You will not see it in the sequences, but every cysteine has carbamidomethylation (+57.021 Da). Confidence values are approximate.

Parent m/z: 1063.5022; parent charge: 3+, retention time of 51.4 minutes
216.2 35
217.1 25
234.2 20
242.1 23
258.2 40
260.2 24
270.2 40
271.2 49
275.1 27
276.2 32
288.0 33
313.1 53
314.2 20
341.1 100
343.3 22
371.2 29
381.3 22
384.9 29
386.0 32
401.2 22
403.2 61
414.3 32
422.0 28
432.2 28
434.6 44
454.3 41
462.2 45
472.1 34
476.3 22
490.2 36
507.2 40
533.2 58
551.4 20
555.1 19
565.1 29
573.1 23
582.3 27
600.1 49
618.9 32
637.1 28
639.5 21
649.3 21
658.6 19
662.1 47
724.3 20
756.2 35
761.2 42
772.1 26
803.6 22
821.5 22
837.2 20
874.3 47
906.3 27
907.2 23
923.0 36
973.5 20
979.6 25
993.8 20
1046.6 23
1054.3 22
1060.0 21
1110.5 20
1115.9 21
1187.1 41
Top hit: WTDSQPTAAINCFADGGTNAHVIVEAWEK, probability 99%
Formula: C140H206N38O46S
Theoretical neutral mass: 3187.4669 Da
Bonds covered: 14 of 28
Protein match: Polyketide synthase PksJ (pksJ, P40806)
Protein's organism: Bacillus subtilis
Order taken from the database: W1-T2, Q5-T7, I10-D15, G16-A20, E28-K29
Fragment annotation: 403.2 is b(3) | 533.2 is y(4) | 874.3 is y(7) | 662.1 is y(5) | 462.2 is y(3) | 761.2 is y(6) | 1187.1 is y(22)++ | 490.2 is b(4) | 756.2 is y(14)++ | 472.1 is b(4)-H2O | 288.0 is b(2) | 276.2 is y(2) | 260.2 is a(2) | 381.3 is y(6)++ | 1115.9 is y(20)++ | 1110.5 is y(9) | 973.5 is y(8)

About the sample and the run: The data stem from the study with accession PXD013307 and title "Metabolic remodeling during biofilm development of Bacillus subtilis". The sample derives from Bacillus subtilis subsp. subtilis NCIB 3610 = ATCC 6051 = DSM 10. Sample details: strain: NCIB 3610; material: pellicle biofilm cells; time: 32 h. Digestion enzyme: trypsin. Fragment ions were generated by HCD. Fragment masses are of low resolution, good to about 0.5 m/z.